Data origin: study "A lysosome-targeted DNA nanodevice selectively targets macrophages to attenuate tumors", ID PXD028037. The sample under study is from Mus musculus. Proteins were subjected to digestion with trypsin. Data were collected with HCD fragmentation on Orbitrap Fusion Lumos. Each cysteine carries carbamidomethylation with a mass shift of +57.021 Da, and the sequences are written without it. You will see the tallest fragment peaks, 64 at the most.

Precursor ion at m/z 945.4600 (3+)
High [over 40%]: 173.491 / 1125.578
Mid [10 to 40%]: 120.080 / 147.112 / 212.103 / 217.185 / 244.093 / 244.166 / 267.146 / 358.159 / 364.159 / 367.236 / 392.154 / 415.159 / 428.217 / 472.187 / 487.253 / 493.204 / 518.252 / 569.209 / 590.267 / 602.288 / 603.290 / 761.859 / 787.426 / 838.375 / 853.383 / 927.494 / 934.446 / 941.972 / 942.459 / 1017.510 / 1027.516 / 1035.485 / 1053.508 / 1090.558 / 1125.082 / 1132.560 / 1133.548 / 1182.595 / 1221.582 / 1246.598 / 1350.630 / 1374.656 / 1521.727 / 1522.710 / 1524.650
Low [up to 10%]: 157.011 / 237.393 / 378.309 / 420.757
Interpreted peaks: 120.080 Imm-F, 147.112 y_1, 212.103 b_3, 244.166 y_2, 367.236 internal PVAV, 472.187 b_5, 487.253 y_4, 569.209 b_6-NH3, 602.288 y_5, 853.383 b_9, 934.446 b_10-H2O, 941.972 y_17++, 1017.510 y_9, 1035.485 b_11-H2O, 1053.508 b_11, 1125.082 y_21++, 1125.578 y_21++ M+1, 1132.560 y_10, 1246.598 y_11, 1374.656 y_13, 1521.727 y_14
Best hit: GPGMENPVAVTIFFGANDSSLKDENPK, very strong
Molecular formula: C124H192N32O42S; Matched intensity: 43%; Cleavages seen: 15 of 26; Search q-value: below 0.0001; From protein: Isoamyl acetate-hydrolyzing esterase 1 homolog (Iah1, Q9DB29); Residues: 73-99; Observed mass: 2833.358 Da; Residues the ladder does not order: G1-G3, M4-E5, P7-A9, I12-F13, G15-A16, S19-K22, E24-N25